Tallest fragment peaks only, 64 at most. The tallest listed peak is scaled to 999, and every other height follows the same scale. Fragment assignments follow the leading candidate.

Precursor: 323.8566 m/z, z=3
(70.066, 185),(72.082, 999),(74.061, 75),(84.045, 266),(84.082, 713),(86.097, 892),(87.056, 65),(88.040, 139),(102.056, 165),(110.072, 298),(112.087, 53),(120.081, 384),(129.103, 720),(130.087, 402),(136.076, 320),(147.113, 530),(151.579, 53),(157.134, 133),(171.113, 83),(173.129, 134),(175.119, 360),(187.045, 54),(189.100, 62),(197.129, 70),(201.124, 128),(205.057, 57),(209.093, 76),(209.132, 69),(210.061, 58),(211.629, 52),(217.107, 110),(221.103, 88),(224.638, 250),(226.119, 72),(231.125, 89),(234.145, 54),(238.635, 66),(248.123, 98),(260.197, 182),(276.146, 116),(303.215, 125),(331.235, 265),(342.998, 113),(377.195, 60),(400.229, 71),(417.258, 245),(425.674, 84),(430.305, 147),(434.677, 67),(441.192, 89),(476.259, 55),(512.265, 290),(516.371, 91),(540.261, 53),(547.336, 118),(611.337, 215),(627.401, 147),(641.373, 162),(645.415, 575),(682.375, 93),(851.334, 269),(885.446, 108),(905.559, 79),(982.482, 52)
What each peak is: y(1) 147.113, y(1)²⁺ 74.061, y(2) 260.197, y(3) 331.235, y(4) 430.305, b(3) 441.192, b(3)²⁺ 221.103, b(4) 540.261, y(1)-NH3 130.087, b(2)-H2O 276.146, b(3)-CH4SO 377.195, a(1) 129.103, a(4) 512.265, Imm-V 72.082, Imm-K-NH3 84.082, Imm-L/I 86.097, Imm-H 110.072
First choice: (+27.99)-KHM(+15.99)VVALK [0.65]; K(+27.99)HM(+15.99)VVALK [0.20]
These differ only in where the modification sits.
Taxon: Sordaria macrospora
Measured neutral mass: 968.548 Da

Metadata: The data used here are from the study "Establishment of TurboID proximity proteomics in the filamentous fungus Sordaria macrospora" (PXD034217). The sample was prepared from Sordaria macrospora. Sample conditions: material: mycelium; medium: Sordaria Westergaard's medium with 50 nM biotin and 40 mg/L arginine; time: 4 days growth; treatment: biotin boost 10 µM, 30 min; extract: biotin affinity purification (Strep-Tactin). The sample was digested using trypsin. Measured on Q Exactive HF. The peak lists were processed by MaxQuant, which moves fragments of known charge to their 1+ m/z.